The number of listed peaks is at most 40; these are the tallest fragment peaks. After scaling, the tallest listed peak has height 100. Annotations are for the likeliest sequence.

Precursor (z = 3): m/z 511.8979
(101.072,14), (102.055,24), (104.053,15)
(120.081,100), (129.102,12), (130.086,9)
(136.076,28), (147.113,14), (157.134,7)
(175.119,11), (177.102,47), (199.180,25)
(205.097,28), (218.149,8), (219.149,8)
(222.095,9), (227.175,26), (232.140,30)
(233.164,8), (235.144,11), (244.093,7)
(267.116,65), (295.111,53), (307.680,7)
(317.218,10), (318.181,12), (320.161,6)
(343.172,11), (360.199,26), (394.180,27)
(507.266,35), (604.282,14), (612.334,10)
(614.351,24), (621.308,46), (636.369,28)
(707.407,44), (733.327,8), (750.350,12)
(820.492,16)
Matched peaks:
- y1 +R, 175.12
- y2 +G, 232.14
- y3 +Q, 360.20
- y4 +F, 507.27
- y5 +N, 621.31
- y6 +E, 750.35
- b2 +MY, 295.11
- b3 +V, 394.18
- y3-NH3, 343.17
- y5-NH3, 604.28
- y6-NH3, 733.33
- a2, 267.12
- int. DQ, 244.09
- Q immonium, 101.07
- E immonium, 102.06
- M immonium, 104.05
- F immonium, 120.08
- Y immonium, 136.08
Proposed peptides:
* MYVFDQENFQGR - firm
Modified residues: none | Elemental formula: C68H96N18O21S | Calculated mass: 1532.6718 Da | Precursor error: +0.0 ppm | Matched intensity: 59% | Neutral mass: 1532.672 Da | Order not fixed by the main ion series: M1-Y2, F4-Q6

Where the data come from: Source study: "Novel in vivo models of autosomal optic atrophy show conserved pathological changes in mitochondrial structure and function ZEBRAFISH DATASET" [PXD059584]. The sample was taken from Danio rerio. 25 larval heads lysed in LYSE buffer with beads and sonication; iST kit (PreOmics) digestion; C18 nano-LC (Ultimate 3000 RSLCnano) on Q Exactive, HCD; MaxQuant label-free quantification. Experimental condition: material: larval heads. The protease used was trypsin. Acquired on Q Exactive. Fragment m/z values are singly charged equivalents where a charge could be assigned, and as recorded otherwise.